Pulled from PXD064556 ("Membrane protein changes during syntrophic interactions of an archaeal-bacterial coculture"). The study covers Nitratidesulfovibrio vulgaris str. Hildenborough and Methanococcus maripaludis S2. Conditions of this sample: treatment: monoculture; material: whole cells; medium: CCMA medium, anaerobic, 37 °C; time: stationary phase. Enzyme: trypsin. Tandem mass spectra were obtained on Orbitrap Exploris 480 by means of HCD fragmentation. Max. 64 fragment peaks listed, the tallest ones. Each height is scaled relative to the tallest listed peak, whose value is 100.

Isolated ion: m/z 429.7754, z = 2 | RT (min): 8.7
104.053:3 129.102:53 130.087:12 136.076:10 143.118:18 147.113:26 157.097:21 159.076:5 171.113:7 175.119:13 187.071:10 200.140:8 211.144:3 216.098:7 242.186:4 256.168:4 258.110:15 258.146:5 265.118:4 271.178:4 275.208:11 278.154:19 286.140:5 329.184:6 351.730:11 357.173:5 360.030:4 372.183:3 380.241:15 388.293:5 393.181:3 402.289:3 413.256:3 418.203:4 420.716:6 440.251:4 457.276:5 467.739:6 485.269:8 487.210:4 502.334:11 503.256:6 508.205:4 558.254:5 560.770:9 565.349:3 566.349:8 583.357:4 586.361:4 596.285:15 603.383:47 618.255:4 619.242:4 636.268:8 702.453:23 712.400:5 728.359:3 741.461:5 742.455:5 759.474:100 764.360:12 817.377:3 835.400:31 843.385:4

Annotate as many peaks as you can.
- 147.113: y1 +K
- 275.208: y2 +K
- 388.293: y3 +L
- 502.334: y4 +N
- 603.383: y5 +T
- 702.453: y6 +V
- 351.730: y6^2+
- 759.474: y7 +G
- 380.241: y7^2+
- 157.097: b2 +VG
- 256.168: b3 +V
- 130.087: y1-NH3
- 586.361: y5-NH3
- 741.461: y7-H2O
- 129.102: a2
- 216.098: int TN
- 242.186: int LK
- 258.146: int GVT
- 329.184: int TNL
- 457.276: int TNLK

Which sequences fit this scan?
VGVTNLKK, near certain

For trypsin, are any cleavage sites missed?
1 (after K7).

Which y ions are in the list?
y1, y2, y3, y4, y5, y6 and y7.

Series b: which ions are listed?
b2 and b3.

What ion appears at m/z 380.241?
Ion y7^2+ is the peak at m/z 380.241: the last 7 residues (GVTNLKK), charge 2+.